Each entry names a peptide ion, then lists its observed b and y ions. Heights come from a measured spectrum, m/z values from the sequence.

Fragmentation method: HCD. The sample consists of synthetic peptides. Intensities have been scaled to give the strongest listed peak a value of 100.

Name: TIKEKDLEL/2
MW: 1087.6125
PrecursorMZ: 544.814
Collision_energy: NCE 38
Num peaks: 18
132.102 67 y1
215.139 48 b2
261.145 9 y2
343.234 6 b3
358.203 26 b6^2
374.229 3 y3
414.745 12 b7^2
437.748 16 y7^2
472.277 24 b4
479.266 7 b8^2
494.290 2 y8^2
600.372 7 b5
617.350 35 y5
715.398 36 b6
746.393 31 y6
828.483 11 b7
874.488 100 y7
957.525 8 b8

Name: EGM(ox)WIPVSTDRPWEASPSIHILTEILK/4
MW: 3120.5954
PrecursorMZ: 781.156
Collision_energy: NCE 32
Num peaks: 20
147.113 31 y1
187.071 5 b2
260.197 15 y2
334.107 53 b3
373.281 7 y3
483.803 26 y8^2
520.186 15 b4
540.345 4 y9^2
603.371 11 y5
632.387 22 y11^2
633.270 7 b5
711.422 4 y13^2
716.455 27 y6
765.078 6 y20^3
829.539 20 y7
830.451 100 y22^3
966.598 23 y8
1147.113 32 y20^2
1245.174 14 y22^2
1263.767 10 y11

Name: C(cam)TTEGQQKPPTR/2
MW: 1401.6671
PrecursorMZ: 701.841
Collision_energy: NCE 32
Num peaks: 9
262.086 13 b2
373.219 14 y3
456.257 9 y8^2
470.272 100 y4
571.302 15 y10^2
598.367 13 y5
911.506 33 y8
933.409 11 b8
1141.596 22 y10

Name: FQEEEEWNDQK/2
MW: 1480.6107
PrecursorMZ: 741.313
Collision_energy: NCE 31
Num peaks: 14
147.113 13 y1
275.171 32 y2
276.134 97 b2
390.198 23 y3
405.177 21 b3
504.241 49 y4
534.219 5 b4
690.321 51 y5
792.305 3 b6
819.363 38 y6
948.406 39 y7
1077.448 43 y8
1206.491 100 y9
1334.550 2 y10

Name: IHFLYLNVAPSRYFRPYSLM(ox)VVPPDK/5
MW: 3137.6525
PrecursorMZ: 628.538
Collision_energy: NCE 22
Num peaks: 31
147.113 3 y1
228.626 6 y4^2
251.150 10 b2
278.160 2 y5^2
359.193 3 y3
394.229 6 b6^2
398.219 7 b3
401.212 4 y7^2
451.250 12 b7^2
456.245 83 y4
500.784 14 b8^2
511.303 15 b4
536.303 6 b9^2
555.314 7 y5
654.382 11 y6
674.366 54 b5
690.028 100 y17^3
709.379 2 y12^2
713.383 3 b17^3
713.707 70 y18^3
742.393 10 b18^3
746.729 37 y19^3
780.088 19 b19^3
784.744 59 y20^3
787.450 14 b6
801.417 5 y7
822.438 10 y21^3
829.100 20 b20^3
862.123 15 b21^3
901.493 26 b7
1000.561 3 b8

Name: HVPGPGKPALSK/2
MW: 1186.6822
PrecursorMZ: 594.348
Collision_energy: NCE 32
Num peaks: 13
147.113 2 y1
234.145 3 y2
237.135 83 b2
347.229 1 y3
399.248 2 y8^2
427.758 1 y9^2
476.285 15 y10^2
515.319 12 y5
525.819 2 y11^2
797.488 6 y8
854.509 4 y9
951.562 100 y10
1050.631 1 y11

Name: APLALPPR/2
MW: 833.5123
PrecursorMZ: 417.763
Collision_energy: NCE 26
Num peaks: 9
169.097 60 b2
175.119 49 y1
282.181 44 b3
353.218 22 b4
369.224 100 y3
382.245 69 y7^2
482.309 56 y4
553.346 95 y5
666.430 80 y6

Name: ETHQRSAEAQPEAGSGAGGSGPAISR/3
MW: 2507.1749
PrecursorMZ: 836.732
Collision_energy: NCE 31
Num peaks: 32
175.119 7 y1
262.151 17 y2
405.696 4 b7^2
470.218 13 b8^2
505.736 31 b9^2
543.325 9 y5
569.765 68 b10^2
600.346 18 y6
618.292 5 b11^2
652.316 5 b5
682.813 18 b12^2
685.837 70 y16^2
687.378 8 y7
718.332 15 b13^2
739.348 5 b6
744.400 21 y8
746.842 11 b14^2
790.358 10 b15^2
801.421 68 y9
810.385 14 b7
854.388 10 b17^2
872.458 22 y10
882.898 5 b18^2
929.480 49 y11
939.428 15 b8
1010.465 27 b9
1016.512 25 y12
1073.533 56 y13
1138.524 100 b10
1144.571 42 y14
1273.613 9 y15
1370.666 52 y16

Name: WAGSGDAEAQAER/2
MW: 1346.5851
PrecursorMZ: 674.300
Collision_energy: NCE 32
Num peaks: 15
175.119 15 y1
258.124 26 b2
304.162 4 y2
315.145 7 b3
375.199 8 y3
503.257 8 y4
574.294 26 y5
581.260 1 y12^2
703.337 20 y6
774.374 37 y7
889.401 13 y8
946.422 31 y9
1033.454 24 y10
1090.476 100 y11
1161.513 43 y12

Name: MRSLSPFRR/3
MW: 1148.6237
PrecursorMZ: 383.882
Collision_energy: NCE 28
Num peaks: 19
166.114 3 y2^2
175.119 72 y1
188.094 2 b3^2
244.636 4 b4^2
288.149 15 b2
288.152 15 b5^2
288.174 22 y4^2
331.220 5 y2
331.690 8 y5^2
336.679 2 b6^2
375.181 15 b3
388.232 9 y6^2
431.748 100 y7^2
478.288 9 y3
488.263 81 b8^2
488.265 81 b4
575.297 54 b5
662.373 3 y5
819.418 5 b7

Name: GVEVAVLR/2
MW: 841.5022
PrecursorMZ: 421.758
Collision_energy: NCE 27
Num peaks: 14
157.097 40 b2
175.119 8 y1
229.658 4 y4^2
279.192 1 y5^2
286.140 23 b3
288.203 25 y2
343.713 1 y6^2
385.208 3 b4
387.271 20 y3
456.245 2 b5
458.309 68 y4
557.377 58 y5
668.398 11 b7
686.420 100 y6

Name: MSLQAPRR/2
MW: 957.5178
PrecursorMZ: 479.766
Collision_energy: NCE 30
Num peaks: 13
175.119 100 y1
219.080 62 b2
250.159 9 y4^2
314.188 23 y5^2
332.164 9 b3
370.730 88 y6^2
414.246 87 y7^2
428.273 50 y3
460.222 9 b4
499.310 32 y4
627.369 31 y5
740.453 12 y6
784.413 38 b7